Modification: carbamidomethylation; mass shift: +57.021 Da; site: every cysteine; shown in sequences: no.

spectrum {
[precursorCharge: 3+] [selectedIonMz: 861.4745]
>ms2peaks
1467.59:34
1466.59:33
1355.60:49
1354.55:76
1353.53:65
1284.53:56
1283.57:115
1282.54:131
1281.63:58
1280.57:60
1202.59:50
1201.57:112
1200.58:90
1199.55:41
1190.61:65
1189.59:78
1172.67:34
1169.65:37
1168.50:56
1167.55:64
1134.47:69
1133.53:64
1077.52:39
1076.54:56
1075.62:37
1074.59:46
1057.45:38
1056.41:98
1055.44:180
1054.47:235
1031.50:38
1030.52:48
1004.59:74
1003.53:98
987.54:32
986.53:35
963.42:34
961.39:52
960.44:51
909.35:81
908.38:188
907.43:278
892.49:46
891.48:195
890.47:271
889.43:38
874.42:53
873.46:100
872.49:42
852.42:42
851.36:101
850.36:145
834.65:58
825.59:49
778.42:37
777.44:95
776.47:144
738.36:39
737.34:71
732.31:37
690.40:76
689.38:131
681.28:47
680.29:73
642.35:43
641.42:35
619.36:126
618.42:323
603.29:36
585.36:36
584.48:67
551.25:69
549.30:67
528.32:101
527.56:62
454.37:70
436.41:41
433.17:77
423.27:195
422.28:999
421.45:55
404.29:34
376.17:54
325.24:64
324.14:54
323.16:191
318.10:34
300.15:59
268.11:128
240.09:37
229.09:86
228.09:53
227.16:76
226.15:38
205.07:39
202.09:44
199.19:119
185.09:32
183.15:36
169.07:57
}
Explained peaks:
199.19,a2
227.16,b2
268.11,y2
325.24,y3
422.28,y4
423.27,y4 M+1
549.30,b5
618.42,y6
619.36,y6 M+1
689.38,y7
690.40,y7 M+1
776.47,y8
872.49,y9-18
873.46,y9-17
874.42,y9-17 M+1
889.43,b8-17
890.47,y9
891.48,y9 M+1
963.42,b9
986.53,y10-17
1003.53,y10
1004.59,y10 M+1
1074.59,y11
1075.62,y11 M+1
1076.54,b10
1077.52,b10 M+1
1133.53,b11
1189.59,y12
1190.61,y12 M+1
1280.57,b12
1281.63,b12 M+1
Candidates, best first:
1) IIPPQPMEGLGFLDALNSAPVPGIK[Label:13C(6)15N(2)] [0.99]
Formula: C113[13C]6H192N26[15N]2O33S | Share of listed intensity explained: 45% | Cleavages seen: 16 of 24 | Taxon: Homo sapiens | Neutral mass: 2581.402 Da | Residues the ladder does not order: P3-Q5, P6-G9, P20-V21, I24-K25

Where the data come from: The sample comes from Homo sapiens. Spectra from Orbitrap Fusion. Low-resolution MS/MS; allow 0.5 m/z on fragment masses.